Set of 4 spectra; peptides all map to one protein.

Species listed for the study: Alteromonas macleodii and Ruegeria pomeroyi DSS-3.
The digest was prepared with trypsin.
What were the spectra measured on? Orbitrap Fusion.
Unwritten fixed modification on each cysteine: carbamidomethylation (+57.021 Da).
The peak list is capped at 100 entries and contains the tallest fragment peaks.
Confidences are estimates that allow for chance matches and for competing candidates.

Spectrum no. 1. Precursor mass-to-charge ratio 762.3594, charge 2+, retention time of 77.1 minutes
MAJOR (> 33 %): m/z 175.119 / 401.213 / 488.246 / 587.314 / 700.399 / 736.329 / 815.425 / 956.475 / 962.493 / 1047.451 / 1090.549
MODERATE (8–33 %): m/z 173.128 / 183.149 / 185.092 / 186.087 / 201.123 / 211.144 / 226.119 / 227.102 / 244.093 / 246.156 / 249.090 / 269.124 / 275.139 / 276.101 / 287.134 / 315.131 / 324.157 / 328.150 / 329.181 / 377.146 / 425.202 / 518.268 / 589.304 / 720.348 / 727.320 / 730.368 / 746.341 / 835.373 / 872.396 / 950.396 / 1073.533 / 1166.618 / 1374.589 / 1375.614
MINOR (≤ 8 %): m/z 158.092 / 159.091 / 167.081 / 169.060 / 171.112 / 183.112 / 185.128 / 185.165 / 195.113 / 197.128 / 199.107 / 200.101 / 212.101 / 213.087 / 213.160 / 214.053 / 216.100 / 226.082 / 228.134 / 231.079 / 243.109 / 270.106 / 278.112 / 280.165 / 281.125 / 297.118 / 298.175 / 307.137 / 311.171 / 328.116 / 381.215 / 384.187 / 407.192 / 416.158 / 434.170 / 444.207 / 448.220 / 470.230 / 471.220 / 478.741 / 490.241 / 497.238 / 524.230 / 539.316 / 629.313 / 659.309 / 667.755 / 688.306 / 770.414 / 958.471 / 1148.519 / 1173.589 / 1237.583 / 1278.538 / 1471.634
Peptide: ANTM(+15.99)QFDLVSPER
Estimated probability: 99%
Identified fragments: 158.092 a2 | 167.081 internal-SP-H2O | 169.060 b2-NH3 | 175.119 y1 | 185.092 internal-SP | 185.165 internal-LV-CO | 186.087 b2 | 199.107 internal-PE-CO | 213.160 internal-LV | 216.100 internal-NT | 227.102 internal-PE | 231.079 internal-TM(+15.99)-H2O | 249.090 internal-TM(+15.99) | 269.124 b3-H2O | 270.106 b3-NH3 | 276.101 internal-M(+15.99)Q | 287.134 b3 | 377.146 internal-TM(+15.99)Q | 384.187 y3-NH3 | 401.213 y3 | 416.158 b4-H2O | 434.170 b4 | 471.220 y4-NH3 | 488.246 y4 | 587.314 y5 | 700.399 y6 | 815.425 y7 | 962.493 y8 | 1073.533 y9-NH3 | 1090.549 y9 | 1173.589 y10-CH4SO | 1237.583 y10
Probably co-isolated: TVQDAPSLPPETPDDMASNAAR, charge 3, m/z 761.69; its peaks: 201.123 b2 | 246.156 y2 | 329.181 b3 | 444.207 b4 | 518.268 y5 | 589.304 y6 | 720.348 y7 | 835.373 y8 | 950.396 y9 | 1047.451 y10 | 1374.589 y13

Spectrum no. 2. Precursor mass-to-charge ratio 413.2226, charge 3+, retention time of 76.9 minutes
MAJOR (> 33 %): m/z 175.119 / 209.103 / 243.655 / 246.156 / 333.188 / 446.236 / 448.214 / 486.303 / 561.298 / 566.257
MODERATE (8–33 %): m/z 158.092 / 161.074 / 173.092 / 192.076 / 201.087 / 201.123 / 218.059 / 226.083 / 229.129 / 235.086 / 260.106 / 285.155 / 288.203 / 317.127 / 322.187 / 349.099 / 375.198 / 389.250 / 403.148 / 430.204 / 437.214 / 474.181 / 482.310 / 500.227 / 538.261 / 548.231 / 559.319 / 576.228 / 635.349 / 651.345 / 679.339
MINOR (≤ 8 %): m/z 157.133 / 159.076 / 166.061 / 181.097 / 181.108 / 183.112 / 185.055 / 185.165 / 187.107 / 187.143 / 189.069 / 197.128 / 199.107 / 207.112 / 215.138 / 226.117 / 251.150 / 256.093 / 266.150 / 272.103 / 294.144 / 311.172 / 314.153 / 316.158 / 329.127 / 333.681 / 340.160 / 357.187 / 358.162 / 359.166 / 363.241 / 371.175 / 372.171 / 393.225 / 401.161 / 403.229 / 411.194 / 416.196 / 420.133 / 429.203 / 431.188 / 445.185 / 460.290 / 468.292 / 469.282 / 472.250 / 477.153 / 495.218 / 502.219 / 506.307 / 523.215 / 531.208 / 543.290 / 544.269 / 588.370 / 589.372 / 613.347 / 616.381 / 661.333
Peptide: AHLDELIAEAR
Estimated probability: 99%
Identified fragments: 158.092 y1-NH3 | 175.119 y1 | 181.108 a2 | 209.103 b2 | 229.129 y2-NH3 | 246.156 y2 | 322.187 b3 | 357.187 y3-H2O | 358.162 internal-LDE | 375.198 y3 | 437.214 b4 | 446.236 y4 | 495.218 internal-HLDE | 538.261 a5 | 559.319 y5 | 566.257 b5 | 651.345 a6 | 661.333 b6-H2O | 679.339 b6

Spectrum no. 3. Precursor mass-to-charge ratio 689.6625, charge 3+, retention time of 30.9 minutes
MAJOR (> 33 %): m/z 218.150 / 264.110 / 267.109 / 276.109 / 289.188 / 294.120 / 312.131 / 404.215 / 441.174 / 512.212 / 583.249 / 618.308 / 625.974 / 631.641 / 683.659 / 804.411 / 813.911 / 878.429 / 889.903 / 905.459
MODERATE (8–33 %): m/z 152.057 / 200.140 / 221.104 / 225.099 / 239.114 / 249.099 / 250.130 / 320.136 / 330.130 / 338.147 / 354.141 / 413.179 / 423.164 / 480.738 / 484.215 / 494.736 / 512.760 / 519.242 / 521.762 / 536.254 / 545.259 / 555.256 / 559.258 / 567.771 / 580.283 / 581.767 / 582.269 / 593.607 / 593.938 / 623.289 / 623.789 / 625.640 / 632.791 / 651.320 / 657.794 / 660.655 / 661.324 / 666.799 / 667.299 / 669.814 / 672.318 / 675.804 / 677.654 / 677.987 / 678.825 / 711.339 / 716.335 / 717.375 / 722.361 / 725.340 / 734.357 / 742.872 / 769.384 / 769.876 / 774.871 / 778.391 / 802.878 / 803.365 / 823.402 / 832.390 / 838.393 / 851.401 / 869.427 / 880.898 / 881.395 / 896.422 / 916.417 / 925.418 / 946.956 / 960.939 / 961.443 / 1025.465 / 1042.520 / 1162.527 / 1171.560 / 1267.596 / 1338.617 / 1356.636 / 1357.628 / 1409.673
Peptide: SSHEAAKGQEHTSVVDDAAK
Estimated probability: 99%
Identified fragments: 200.140 y2-H2O | 218.150 y2 | 221.104 internal-HT-H2O | 225.099 internal-SH | 239.114 internal-HT | 249.099 internal-HE-H2O | 267.109 internal-HE | 289.188 y3 | 294.120 b3-H2O | 312.131 b3 | 320.136 internal-HEA-H2O | 330.130 internal-VDD | 338.147 internal-HEA | 354.141 internal-SHE | 404.215 y4 | 413.179 a4 | 423.164 b4-H2O | 441.174 b4 | 484.215 a5 | 512.212 b5 | 512.760 y10-H2O^2 | 519.242 y5 | 521.762 y10^2 | 555.256 a6 | 581.767 b11^2 | 582.269 b11^2 isotope | 583.249 b6 | 618.308 y6 | 623.289 b12-H2O^2 | 623.789 b12-H2O^2 isotope | 631.641 y18^3 | 660.655 y19^3 | 666.799 b13-H2O^2 | 667.299 b13-NH3^2 | 669.814 y13-H2O^2 | 675.804 b13^2 | 678.825 y13^2 | 683.659 precursor-H2O^3 | 711.339 b7 | 716.335 b14-H2O^2 | 717.375 y7 | 725.340 b14^2 | 734.357 y14-NH3^2 | 742.872 y14^2 | 769.384 y15-H2O^2 | 769.876 y15-NH3^2 | 774.871 b15^2 | 778.391 y15^2 | 804.411 y8 | 813.911 y16^2 | 832.390 b16^2 | 869.427 y17-H2O^2 | 878.429 y17^2 | 880.898 b17-H2O^2 | 881.395 b17-NH3^2 | 889.903 b17^2 | 896.422 b9 | 905.459 y9 | 916.417 b18-H2O^2 | 925.418 b18^2 | 946.956 y18^2 | 960.939 b19^2 | 961.443 b19^2 isotope | 1025.465 b10 | 1042.520 y10 | 1162.527 b11 | 1171.560 y11 | 1356.636 y13 | 1357.628 y13 isotope

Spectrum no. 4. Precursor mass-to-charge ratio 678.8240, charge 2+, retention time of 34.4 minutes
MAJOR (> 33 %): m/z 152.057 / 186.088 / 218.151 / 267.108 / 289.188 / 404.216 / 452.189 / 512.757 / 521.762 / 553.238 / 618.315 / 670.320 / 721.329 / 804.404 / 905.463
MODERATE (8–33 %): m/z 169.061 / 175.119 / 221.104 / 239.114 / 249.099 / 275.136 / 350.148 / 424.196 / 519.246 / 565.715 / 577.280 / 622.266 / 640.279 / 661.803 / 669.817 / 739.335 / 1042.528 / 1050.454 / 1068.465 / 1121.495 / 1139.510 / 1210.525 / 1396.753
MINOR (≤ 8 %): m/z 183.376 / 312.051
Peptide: GQEHTSVVDDAAK
Estimated probability: 99%
Identified fragments: 169.061 b2-NH3 | 186.088 b2 | 218.151 y2 | 221.104 internal-HT-H2O | 239.114 internal-HT | 249.099 internal-EH-H2O | 267.108 internal-EH | 289.188 y3 | 404.216 y4 | 424.196 a4 | 452.189 b4 | 512.757 y10-H2O^2 | 519.246 y5 | 521.762 y10^2 | 553.238 b5 | 577.280 y11-H2O^2 | 618.315 y6 | 622.266 b6-H2O | 640.279 b6 | 669.817 precursor-H2O^2 | 670.320 precursor-NH3^2 | 721.329 b7-H2O | 739.335 b7 | 804.404 y8 | 905.463 y9 | 1042.528 y10 | 1050.454 b10-H2O | 1068.465 b10 | 1121.495 b11-H2O | 1139.510 b11 | 1210.525 b12

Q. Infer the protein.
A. ATP synthase epsilon chain (atpC, Q5LNP2, Ruegeria pomeroyi).

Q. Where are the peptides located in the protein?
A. ANTMQFDLVSPER (2-14), AHLDELIAEAR (92-102), SSHEAAKGQEHTSVVDDAAK (103-122), GQEHTSVVDDAAK (110-122).

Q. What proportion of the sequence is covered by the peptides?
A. Covered residues: 44/136 (32%).